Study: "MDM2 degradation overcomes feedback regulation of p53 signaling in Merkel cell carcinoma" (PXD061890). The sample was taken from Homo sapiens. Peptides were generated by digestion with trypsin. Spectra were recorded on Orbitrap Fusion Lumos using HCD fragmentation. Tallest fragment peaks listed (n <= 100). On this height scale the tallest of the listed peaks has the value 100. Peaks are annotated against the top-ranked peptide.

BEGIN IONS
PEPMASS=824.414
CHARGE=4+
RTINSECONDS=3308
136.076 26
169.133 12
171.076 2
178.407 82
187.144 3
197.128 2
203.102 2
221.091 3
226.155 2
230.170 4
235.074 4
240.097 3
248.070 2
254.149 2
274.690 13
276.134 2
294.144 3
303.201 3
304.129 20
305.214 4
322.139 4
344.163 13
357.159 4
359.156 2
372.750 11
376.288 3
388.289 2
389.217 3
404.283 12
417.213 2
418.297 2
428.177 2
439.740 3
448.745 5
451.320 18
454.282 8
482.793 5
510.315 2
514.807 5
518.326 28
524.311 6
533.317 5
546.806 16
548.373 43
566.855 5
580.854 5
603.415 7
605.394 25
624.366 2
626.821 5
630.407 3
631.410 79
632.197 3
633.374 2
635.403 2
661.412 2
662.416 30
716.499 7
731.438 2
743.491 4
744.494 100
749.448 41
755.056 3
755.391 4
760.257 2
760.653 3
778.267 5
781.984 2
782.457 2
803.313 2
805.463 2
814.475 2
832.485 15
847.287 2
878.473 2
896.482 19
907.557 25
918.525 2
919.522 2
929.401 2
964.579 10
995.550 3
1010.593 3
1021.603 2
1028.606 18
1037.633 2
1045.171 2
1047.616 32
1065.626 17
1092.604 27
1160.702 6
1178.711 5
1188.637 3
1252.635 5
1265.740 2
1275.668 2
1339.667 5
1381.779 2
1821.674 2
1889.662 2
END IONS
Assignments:
451.32	y1
548.37	y2
274.69	y2(2+)
605.39	y3
303.20	y3(2+)
662.42	y4
749.45	y5
896.48	y6
448.75	y6(2+)
995.55	y7
1092.60	y8
546.81	y8(2+)
1252.64	y9
626.82	y9(2+)
1339.67	y10
404.28	b1
518.33	b2
631.41	b3
744.49	b4
907.56	b5
964.58	b6
1065.63	b7
1178.71	b8
1265.74	b9
731.44	y5-H2O
832.49	y6-CH4SO
878.47	y6-H2O
439.74	y6-H2O(2+)
1028.61	y8-CH4SO
514.81	y8-CH4SO(2+)
1188.64	y9-CH4SO
1275.67	y10-CH4SO
1047.62	b7-H2O
1160.70	b8-H2O
376.29	a1
603.42	a3
716.50	a4
1037.63	a7
169.13	internal-PV-CO
197.13	internal-PV
221.09	internal-YG
235.07	internal-M(ox)S
248.07	internal-SC(cam)
304.13	internal-YGT-H2O
322.14	internal-YGT
344.16	internal-PVM(ox)
357.16	internal-C(cam)PV
359.16	internal-TEQ
136.08	Y immonium
305.21	whole tag
Plausible peptides:
* (tmtpro)-VNLIYGTISDGC(cam)TEQSC(cam)PVM(ox)SGGPK(tmtpro) | 99%
PTMs: a TMTpro tag on the N-terminus, carbamidomethylation on C12, carbamidomethylation on C17, oxidation on M20 and a TMTpro tag on K25; Chemical formula: C127[13C]14H230N32[15N]4O47S3; Share of listed intensity explained: 76%; Cleavages seen: 19 of 24; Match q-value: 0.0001; From protein: MOB kinase activator 3A (MOB3A, Q96BX8); Organism: Homo sapiens; Order not shown by the fragments: D10-Q15